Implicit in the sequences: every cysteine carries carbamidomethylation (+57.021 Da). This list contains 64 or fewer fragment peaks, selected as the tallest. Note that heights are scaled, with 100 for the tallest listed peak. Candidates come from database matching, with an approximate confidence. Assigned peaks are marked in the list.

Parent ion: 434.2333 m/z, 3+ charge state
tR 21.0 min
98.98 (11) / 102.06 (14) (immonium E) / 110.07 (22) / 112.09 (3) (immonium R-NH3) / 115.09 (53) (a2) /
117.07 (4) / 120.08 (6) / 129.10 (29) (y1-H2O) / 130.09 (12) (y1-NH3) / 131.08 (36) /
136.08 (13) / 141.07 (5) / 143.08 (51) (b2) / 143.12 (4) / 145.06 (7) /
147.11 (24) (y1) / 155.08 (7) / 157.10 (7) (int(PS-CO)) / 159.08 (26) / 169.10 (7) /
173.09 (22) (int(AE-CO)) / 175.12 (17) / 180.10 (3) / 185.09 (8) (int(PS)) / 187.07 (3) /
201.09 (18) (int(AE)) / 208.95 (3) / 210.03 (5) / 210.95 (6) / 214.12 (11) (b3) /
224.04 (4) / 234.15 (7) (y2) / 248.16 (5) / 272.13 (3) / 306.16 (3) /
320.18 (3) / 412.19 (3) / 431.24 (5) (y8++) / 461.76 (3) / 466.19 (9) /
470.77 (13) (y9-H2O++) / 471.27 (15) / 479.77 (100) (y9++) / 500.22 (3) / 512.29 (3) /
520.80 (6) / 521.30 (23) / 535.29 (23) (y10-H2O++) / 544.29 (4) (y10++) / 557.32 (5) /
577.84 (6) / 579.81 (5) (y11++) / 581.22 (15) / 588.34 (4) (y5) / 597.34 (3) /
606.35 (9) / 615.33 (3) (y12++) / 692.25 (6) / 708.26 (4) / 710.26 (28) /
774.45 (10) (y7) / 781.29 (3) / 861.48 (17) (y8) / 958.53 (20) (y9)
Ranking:
#1 AAAEPSSVRPTSK: very strong
Precursor mass error: -0.2 ppm | Cleavages seen: 9 of 12 | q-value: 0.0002 | Precursor neutral mass: 1299.678 Da

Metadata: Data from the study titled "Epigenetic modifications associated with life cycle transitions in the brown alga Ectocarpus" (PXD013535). Organism of origin: Ectocarpus siliculosus. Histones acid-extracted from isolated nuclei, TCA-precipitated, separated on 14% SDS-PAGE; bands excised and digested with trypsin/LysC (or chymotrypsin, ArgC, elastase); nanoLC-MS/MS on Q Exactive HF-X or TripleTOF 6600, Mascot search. The sample: strain: Ec32; material: histones from isolated nuclei; extract: acid-extracted histones, SDS-PAGE gel band, protease digest. The enzyme used for digestion was trypsin. Tandem mass spectra were obtained on Q Exactive HF-X by means of HCD fragmentation.